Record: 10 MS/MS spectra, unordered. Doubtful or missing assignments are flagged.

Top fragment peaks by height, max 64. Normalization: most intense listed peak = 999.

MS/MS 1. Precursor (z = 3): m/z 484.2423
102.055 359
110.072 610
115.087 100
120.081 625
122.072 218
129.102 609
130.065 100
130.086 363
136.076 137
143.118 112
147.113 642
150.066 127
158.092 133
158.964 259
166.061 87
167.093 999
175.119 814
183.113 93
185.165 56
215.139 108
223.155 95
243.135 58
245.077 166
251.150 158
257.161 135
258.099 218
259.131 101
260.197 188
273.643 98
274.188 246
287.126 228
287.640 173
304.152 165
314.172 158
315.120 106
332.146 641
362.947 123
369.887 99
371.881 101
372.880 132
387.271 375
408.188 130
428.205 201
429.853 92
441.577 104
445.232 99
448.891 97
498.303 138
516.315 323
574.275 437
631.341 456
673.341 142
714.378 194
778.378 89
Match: HH[Carbamidomethyl]LEVM[Oxidation]DELVR
Assignment confidence: less likely
Also possible: [Carbamidomethyl]-HHLEVM[Oxidation]DELVR, less likely; H[Carbamidomethyl]HLEVM[Oxidation]DELVR, less likely
The site of the modification is ambiguous.
Identified fragments (first sequence):
102.055 359 imm(E)
110.072 610 imm(H)
115.087 100 ?
120.081 625 ?
122.072 218 ?
129.102 609 ?
130.065 100 ?
130.086 363 ?
136.076 137 ?
143.118 112 ?
147.113 642 ?
150.066 127 ?
158.092 133 y1-NH3
158.964 259 ?
166.061 87 ?
167.093 999 ?
175.119 814 y1
183.113 93 ?
185.165 56 ?
215.139 108 ?
223.155 95 ?
243.135 58 ?
245.077 166 ?
251.150 158 ?
257.161 135 y2-NH3
258.099 218 ?
259.131 101 ?
260.197 188 ?
273.643 98 ?
274.188 246 y2
287.126 228 ?
287.640 173 b4 2+
304.152 165 a2
314.172 158 ?
315.120 106 ?
332.146 641 b2
362.947 123 ?
369.887 99 ?
371.881 101 ?
372.880 132 ?
387.271 375 y3
408.188 130 ?
428.205 201 ?
429.853 92 ?
441.577 104 ?
445.232 99 b3
448.891 97 ?
498.303 138 y4-H2O
516.315 323 y4
574.275 437 b4
631.341 456 y5
673.341 142 b5
714.378 194 y6-CH4SO
778.378 89 y6

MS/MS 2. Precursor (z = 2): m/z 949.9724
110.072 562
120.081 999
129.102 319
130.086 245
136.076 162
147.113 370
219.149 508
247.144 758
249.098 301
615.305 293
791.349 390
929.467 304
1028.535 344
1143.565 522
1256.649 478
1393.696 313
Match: VFMQHIDVLENSLGFK, carrying a sodium ion in place of a proton (+21.982 Da) at an undetermined site
Assignment confidence: about even
Identified fragments:
110.072 562 imm(H)
120.081 999 imm(F)
129.102 319 y1-H2O
130.086 245 y1-NH3
136.076 162 ?
147.113 370 y1
219.149 508 a2
247.144 758 b2
249.098 301 ?
615.305 293 ?
791.349 390 ?
929.467 304 y8
1028.535 344 y9
1143.565 522 y10
1256.649 478 y11
1393.696 313 y12

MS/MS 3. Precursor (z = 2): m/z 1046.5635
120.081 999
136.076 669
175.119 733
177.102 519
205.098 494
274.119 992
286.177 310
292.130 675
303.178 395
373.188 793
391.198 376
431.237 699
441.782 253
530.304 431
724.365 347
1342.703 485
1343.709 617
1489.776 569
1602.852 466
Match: GFSVVLFNTQNQ[Deamidated]LLVQQR
Assignment confidence: about even
Also possible: GFSVVLFNTQ[Deamidated]NQLLVQQR, less likely; GFSVVLFNTQN[Deamidated]QLLVQQR, less likely; GFSVVLFN[Deamidated]TQNQLLVQQR, less likely
The site of the modification is ambiguous.
Identified fragments (first sequence):
120.081 999 imm(F)
136.076 669 ?
175.119 733 y1
177.102 519 a2
205.098 494 b2
274.119 992 b3-H2O
286.177 310 int. SVV
292.130 675 b3
303.178 395 y2
373.188 793 b4-H2O
391.198 376 b4
431.237 699 y3
441.782 253 ?
530.304 431 y4
724.365 347 ?
1342.703 485 y11
1343.709 617 y11 M+1
1489.776 569 y12
1602.852 466 y13

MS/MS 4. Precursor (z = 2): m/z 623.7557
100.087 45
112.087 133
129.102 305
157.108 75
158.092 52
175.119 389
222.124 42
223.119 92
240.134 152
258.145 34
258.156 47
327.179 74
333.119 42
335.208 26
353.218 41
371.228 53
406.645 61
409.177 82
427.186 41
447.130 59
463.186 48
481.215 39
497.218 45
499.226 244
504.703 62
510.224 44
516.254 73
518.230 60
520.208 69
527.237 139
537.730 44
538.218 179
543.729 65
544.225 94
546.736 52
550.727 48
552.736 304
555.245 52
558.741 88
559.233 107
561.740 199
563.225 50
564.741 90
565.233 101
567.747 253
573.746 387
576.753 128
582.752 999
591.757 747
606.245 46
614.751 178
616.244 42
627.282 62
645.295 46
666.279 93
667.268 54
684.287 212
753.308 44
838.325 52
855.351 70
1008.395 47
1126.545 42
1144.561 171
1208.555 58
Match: EKIEENGSM[Oxidation]R, carrying a calcium ion in place of two protons (+37.947 Da) at an undetermined site
Assignment confidence: highly likely
Identified fragments:
100.087 45 ?
112.087 133 imm(R-NH3)
129.102 305 ?
157.108 75 y1-H2O
158.092 52 y1-NH3
175.119 389 y1
222.124 42 ?
223.119 92 ?
240.134 152 b2-H2O
258.145 34 b2
258.156 47 y2-CH4SO
327.179 74 ?
333.119 42 ?
335.208 26 ?
353.218 41 b3-H2O
371.228 53 b3
406.645 61 ?
409.177 82 ?
427.186 41 ?
447.130 59 ?
463.186 48 b8 2+
481.215 39 ?
497.218 45 ?
499.226 244 ?
504.703 62 ?
510.224 44 a4
516.254 73 y5-CH4SO
518.230 60 ?
520.208 69 b4-H2O
527.237 139 y9-CH4SO 2+
537.730 44 ?
538.218 179 b4
543.729 65 ?
544.225 94 ?
546.736 52 ?
550.727 48 ?
552.736 304 ?
555.245 52 ?
558.741 88 ?
559.233 107 y9 2+
561.740 199 ?
563.225 50 y5-NH3
564.741 90 ?
565.233 101 ?
567.747 253 ?
573.746 387 ?
576.753 128 ?
582.752 999 ?
591.757 747 parent-CH4SO 2+
606.245 46 ?
614.751 178 parent-H2O 2+
616.244 42 ?
627.282 62 ?
645.295 46 y6-CH4SO
666.279 93 ?
667.268 54 ?
684.287 212 ?
753.308 44 ?
838.325 52 b7
855.351 70 ?
1008.395 47 b9-CH4SO
1126.545 42 ?
1144.561 171 ?
1208.555 58 ?

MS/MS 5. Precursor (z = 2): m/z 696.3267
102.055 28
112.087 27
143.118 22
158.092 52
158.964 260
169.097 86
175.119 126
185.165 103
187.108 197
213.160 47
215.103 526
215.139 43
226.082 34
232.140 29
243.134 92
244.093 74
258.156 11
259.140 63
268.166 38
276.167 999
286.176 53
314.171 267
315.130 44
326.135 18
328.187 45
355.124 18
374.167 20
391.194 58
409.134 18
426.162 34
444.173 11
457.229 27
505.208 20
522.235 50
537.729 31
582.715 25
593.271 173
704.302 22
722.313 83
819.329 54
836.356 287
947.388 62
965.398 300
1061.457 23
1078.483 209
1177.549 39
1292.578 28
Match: VDVLENQ[Deamidated]AMDTR
Assignment confidence: almost certain
Backbone bonds with an ion: 11 of 11
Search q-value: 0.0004
Identified fragments:
102.055 28 imm(E)
112.087 27 imm(R-NH3)
143.118 22 ?
158.092 52 y1-NH3
158.964 260 ?
169.097 86 ?
175.119 126 y1
185.165 103 int. VL-CO
187.108 197 a2
213.160 47 int. VL
215.103 526 b2
215.139 43 int. LE-CO
226.082 34 int. EN-H2O
232.140 29 ?
243.134 92 int. LE
244.093 74 int. EN
258.156 11 y2-H2O
259.140 63 y2-NH3
268.166 38 ?
276.167 999 y2
286.176 53 a3
314.171 267 b3
315.130 44 int. NQ[Deamidated]A
326.135 18 ?
328.187 45 int. DVL
355.124 18 ?
374.167 20 y3-NH3
391.194 58 y3
409.134 18 ?
426.162 34 ?
444.173 11 int. ENQ[Deamidated]A
457.229 27 int. DVLE
505.208 20 y4-NH3
522.235 50 y4
537.729 31 ?
582.715 25 ?
593.271 173 y5
704.302 22 y6-H2O
722.313 83 y6
819.329 54 y7-NH3
836.356 287 y7
947.388 62 y8-H2O
965.398 300 y8
1061.457 23 y9-NH3
1078.483 209 y9
1177.549 39 y10
1292.578 28 y11

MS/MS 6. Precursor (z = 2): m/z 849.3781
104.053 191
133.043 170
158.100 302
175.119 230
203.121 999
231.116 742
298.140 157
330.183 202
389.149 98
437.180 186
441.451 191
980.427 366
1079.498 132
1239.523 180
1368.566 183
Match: MVVEC[Carbamidomethyl]VMNN[Deamidated]AIC[Carbamidomethyl]TR
Assignment confidence: about even
Also possible: MVVEC[Carbamidomethyl]VMN[Deamidated]NAIC[Carbamidomethyl]TR, less likely
The site of the modification is ambiguous.
Identified fragments (first sequence):
104.053 191 imm(M)
133.043 170 imm(C(cam))
158.100 302 ?
175.119 230 y1
203.121 999 a2
231.116 742 b2
298.140 157 ?
330.183 202 b3
389.149 98 int. VEC[Carbamidomethyl]
437.180 186 ?
441.451 191 ?
980.427 366 y8
1079.498 132 y9
1239.523 180 y10
1368.566 183 y11

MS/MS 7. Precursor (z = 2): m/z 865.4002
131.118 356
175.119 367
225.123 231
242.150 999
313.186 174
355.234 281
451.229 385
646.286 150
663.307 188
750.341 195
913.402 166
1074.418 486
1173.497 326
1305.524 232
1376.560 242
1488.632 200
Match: no reliable match

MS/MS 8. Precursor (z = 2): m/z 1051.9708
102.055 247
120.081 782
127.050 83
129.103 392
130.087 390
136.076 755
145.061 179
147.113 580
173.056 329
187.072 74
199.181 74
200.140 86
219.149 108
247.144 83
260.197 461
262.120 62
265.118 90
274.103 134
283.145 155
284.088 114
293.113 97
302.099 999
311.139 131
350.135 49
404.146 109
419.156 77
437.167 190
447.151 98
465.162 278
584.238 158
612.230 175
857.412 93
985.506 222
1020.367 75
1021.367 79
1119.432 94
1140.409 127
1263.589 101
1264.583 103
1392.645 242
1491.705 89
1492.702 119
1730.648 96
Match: DGEYFVEYDGGNTFNILK with a sodium ion in place of a proton (+21.982 Da) (unlocalised)
Assignment confidence: highly likely
Identified fragments:
102.055 247 imm(E)
120.081 782 imm(F)
127.050 83 ?
129.103 392 y1-H2O
130.087 390 y1-NH3
136.076 755 imm(Y)
145.061 179 a2
147.113 580 y1
173.056 329 b2
187.072 74 int. GE
199.181 74 ?
200.140 86 ?
219.149 108 int. FV-CO
247.144 83 int. FV
260.197 461 y2
262.120 62 int. FN
265.118 90 int. EY-CO
274.103 134 a3
283.145 155 int. YF-CO
284.088 114 b3-H2O
293.113 97 int. EY
302.099 999 b3
311.139 131 int. YF
350.135 49 int. GEY
404.146 109 ?
419.156 77 ?
437.167 190 a4
447.151 98 b4-H2O
465.162 278 b4
584.238 158 a5
612.230 175 b5
857.412 93 ?
985.506 222 ?
1020.367 75 ?
1021.367 79 ?
1119.432 94 ?
1140.409 127 b9
1263.589 101 y11
1264.583 103 y11 M+1
1392.645 242 y12
1491.705 89 y13
1492.702 119 y13 M+1
1730.648 96 b15

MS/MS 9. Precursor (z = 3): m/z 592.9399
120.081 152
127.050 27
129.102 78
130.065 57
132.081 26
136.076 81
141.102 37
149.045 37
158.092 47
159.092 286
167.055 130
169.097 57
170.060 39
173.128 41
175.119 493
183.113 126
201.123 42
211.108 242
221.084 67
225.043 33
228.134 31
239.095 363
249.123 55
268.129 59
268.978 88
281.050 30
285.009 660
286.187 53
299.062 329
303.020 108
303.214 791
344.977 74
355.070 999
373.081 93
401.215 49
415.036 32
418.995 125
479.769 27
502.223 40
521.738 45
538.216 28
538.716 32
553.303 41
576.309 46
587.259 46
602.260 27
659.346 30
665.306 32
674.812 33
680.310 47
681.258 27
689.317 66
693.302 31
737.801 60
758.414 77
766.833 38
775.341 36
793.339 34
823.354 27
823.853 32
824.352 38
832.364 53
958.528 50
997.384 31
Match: LNGDWFSIVMASDKR, carrying a calcium ion in place of two protons (+37.947 Da) at an undetermined site
Assignment confidence: less likely
Identified fragments:
120.081 152 imm(F)
127.050 27 ?
129.102 78 ?
130.065 57 ?
132.081 26 ?
136.076 81 ?
141.102 37 ?
149.045 37 ?
158.092 47 y1-NH3
159.092 286 imm(W)
167.055 130 ?
169.097 57 ?
170.060 39 ?
173.128 41 ?
175.119 493 y1
183.113 126 ?
201.123 42 ?
211.108 242 b2-NH3
221.084 67 ?
225.043 33 ?
228.134 31 b2
239.095 363 ?
249.123 55 ?
268.129 59 b3-NH3
268.978 88 ?
281.050 30 ?
285.009 660 ?
286.187 53 y2-NH3
299.062 329 ?
303.020 108 ?
303.214 791 y2
344.977 74 ?
355.070 999 ?
373.081 93 ?
401.215 49 ?
415.036 32 ?
418.995 125 ?
479.769 27 ?
502.223 40 ?
521.738 45 ?
538.216 28 ?
538.716 32 ?
553.303 41 ?
576.309 46 ?
587.259 46 parent-NH3 3+
602.260 27 ?
659.346 30 ?
665.306 32 ?
674.812 33 ?
680.310 47 y11-H2O 2+
681.258 27 ?
689.317 66 y11 2+
693.302 31 ?
737.801 60 ?
758.414 77 ?
766.833 38 y13-NH3 2+
775.341 36 y13 2+
793.339 34 b14-NH3 2+
823.354 27 y14-H2O 2+
823.853 32 y14-NH3 2+
824.352 38 y14-NH3 2+ M+1
832.364 53 y14 2+
958.528 50 ?
997.384 31 ?

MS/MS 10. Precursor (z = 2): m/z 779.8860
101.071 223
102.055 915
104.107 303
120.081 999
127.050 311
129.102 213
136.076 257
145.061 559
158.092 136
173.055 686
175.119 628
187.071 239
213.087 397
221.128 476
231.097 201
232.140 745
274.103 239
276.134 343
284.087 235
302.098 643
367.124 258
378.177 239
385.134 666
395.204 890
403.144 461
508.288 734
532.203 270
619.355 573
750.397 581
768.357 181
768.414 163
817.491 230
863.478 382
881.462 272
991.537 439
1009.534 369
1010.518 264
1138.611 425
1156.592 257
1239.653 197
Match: N[Deamidated]GETFQLM[Oxidation]LLYGR
Assignment confidence: highly likely
Backbone bonds with an ion: 7 of 12
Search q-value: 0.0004
From protein: RCG31930 (Mup4, A0A8I6A4R9)
Identified fragments:
101.071 223 imm(Q)
102.055 915 imm(E)
104.107 303 ?
120.081 999 imm(F)
127.050 311 ?
129.102 213 ?
136.076 257 imm(Y)
145.061 559 a2
158.092 136 y1-NH3
173.055 686 b2
175.119 628 y1
187.071 239 int. GE
213.087 397 int. ET-H2O
221.128 476 ?
231.097 201 int. ET
232.140 745 y2
274.103 239 a3
276.134 343 int. FQ
284.087 235 b3-H2O
302.098 643 b3
367.124 258 ?
378.177 239 y3-NH3
385.134 666 b4-H2O
395.204 890 y3
403.144 461 b4
508.288 734 y4
532.203 270 b5-H2O
619.355 573 ?
750.397 581 ?
768.357 181 ?
768.414 163 ?
817.491 230 y7-CH4SO
863.478 382 ?
881.462 272 ?
991.537 439 ?
1009.534 369 ?
1010.518 264 ?
1138.611 425 ?
1156.592 257 ?
1239.653 197 y10-H2O

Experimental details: The biological source of the sample is Rattus norvegicus. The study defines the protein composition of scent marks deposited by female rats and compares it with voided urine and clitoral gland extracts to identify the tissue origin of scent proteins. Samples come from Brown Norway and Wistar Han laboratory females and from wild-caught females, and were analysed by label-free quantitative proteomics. The protease here was trypsin.